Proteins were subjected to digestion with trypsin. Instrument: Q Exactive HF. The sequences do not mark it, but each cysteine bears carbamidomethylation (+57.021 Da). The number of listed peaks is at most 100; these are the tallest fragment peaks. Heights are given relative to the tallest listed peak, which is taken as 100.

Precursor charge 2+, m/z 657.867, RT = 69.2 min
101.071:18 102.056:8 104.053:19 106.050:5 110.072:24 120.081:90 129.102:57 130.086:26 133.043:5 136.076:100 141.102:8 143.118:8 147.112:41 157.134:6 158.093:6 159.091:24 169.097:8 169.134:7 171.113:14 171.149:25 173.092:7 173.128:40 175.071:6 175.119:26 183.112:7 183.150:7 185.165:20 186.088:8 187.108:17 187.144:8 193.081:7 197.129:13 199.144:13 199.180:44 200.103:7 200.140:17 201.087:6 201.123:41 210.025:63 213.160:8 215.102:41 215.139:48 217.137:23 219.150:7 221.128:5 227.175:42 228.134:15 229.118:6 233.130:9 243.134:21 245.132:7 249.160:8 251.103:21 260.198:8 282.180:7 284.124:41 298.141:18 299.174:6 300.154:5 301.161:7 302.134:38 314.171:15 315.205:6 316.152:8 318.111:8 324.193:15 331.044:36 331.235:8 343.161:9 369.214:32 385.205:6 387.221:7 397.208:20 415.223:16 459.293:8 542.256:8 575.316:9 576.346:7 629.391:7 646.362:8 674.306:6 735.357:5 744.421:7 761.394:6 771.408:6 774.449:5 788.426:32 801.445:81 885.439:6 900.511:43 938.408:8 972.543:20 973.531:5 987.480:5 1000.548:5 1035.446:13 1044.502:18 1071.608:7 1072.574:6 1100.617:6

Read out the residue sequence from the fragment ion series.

Charge 2+ and m/z 657.867 put the neutral mass of the precursor at 1313.719 Da.

y series, C-terminal residue first, counted from water plus a proton (19.018):
y1 147.112: +128.094 = K
y2 260.198: +113.086 = L/I
y3 331.235: +71.037 = A
y4 459.293: +128.058 = Q
y6 629.391: +170.098 = possibly A + V, or G + L/I (order not shown)
y7 744.421: +115.030 = D
y8 801.445: +57.024 = G
y9 900.511: +99.066 = V
y11 1100.617: +200.106 = possibly L/I + S, or T + V (order not shown)
From the last y ion up to MH+: 214.11 = possibly D + V (order not shown)

b series, read from the N-terminus, beginning at a proton (1.007):
b2 215.102: +214.095 = possibly D + V (order not shown)
b3 302.134: +87.032 = S
b4 415.223: +113.089 = L/I

These steps get as far as <214.095>SLVGD<170.098>QALK, leaving the gaps open. L = Leu or Ile.

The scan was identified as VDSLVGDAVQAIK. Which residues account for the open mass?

Gap 214.095 -> VD (214.095)
Gap 170.098 -> AV (170.106)
Peptide mass: 1313.719 Da (calculated).

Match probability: 0.99
Fragment matches:
147.112 → y1
260.198 → y2
331.235 → y3
459.293 → y4
629.391 → y6
315.205 → y6(2+)
744.421 → y7
801.445 → y8
900.511 → y9
1100.617 → y11
215.102 → b2
302.134 → b3
415.223 → b4
129.102 → y1-18
130.086 → y1-17
284.124 → b3-18
397.208 → b4-18
187.108 → a2
387.221 → a4
298.141 → internal-DSL-18
316.152 → internal-DSL
343.161 → internal-VGDA
385.205 → internal-LVGD
101.071 → imm. Q